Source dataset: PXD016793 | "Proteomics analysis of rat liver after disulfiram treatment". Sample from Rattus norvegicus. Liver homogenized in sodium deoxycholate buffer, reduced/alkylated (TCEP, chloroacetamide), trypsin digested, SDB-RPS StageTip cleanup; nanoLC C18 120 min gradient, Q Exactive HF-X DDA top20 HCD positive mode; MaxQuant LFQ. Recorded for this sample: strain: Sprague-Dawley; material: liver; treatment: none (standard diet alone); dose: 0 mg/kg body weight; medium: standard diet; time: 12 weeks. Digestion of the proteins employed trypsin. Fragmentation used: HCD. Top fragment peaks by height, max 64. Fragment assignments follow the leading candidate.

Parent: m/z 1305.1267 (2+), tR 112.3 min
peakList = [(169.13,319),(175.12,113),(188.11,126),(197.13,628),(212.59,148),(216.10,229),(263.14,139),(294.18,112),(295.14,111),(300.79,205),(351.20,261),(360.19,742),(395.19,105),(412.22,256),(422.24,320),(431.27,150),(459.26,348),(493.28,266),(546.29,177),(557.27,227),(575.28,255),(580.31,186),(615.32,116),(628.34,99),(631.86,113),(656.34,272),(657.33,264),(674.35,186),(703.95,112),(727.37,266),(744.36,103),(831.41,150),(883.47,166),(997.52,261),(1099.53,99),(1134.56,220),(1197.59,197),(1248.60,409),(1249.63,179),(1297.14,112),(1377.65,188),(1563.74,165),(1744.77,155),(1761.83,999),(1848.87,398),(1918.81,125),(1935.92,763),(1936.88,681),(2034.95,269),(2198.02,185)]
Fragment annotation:
294.18,y2 +FK
351.20,y3 +G
422.24,y4 +A
493.28,y5 +A
580.31,y6 +S
727.37,y7 +F
883.47,y9 +GV
997.52,y10 +N
1134.56,y11 +H
1248.60,y12 +N
1377.65,y13 +E
1563.74,y14 +W
1761.83,y16 +PT
1848.87,y17 +S
1935.92,y18 +S
2034.95,y19 +V
2198.02,y20 +Y
1099.53,y20++
1197.59,y22++ +PV
216.10,b2 +NT
412.22,b4 +PV
575.28,b5 +Y
674.35,b6 +V
295.14,b3-H2O
395.19,b4-NH3
557.27,b5-H2O
656.34,b6-H2O
657.33,b6-NH3
744.36,b7-NH3
188.11,a2
169.13,int(PV-CO)
197.13,int(PV)
360.19,int(PVY)
459.26,int(PVYV)
546.29,int(PVYVS)
Best candidate: NTPVYVSSPTWENHNGVFSAAGFK, secure, 99%
Modifications: none
Error: +1.6 ppm
Intensity explained: 80%
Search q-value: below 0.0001
Protein: Aspartate aminotransferase, cytoplasmic (Got1, P13221)
Taxon: Rattus norvegicus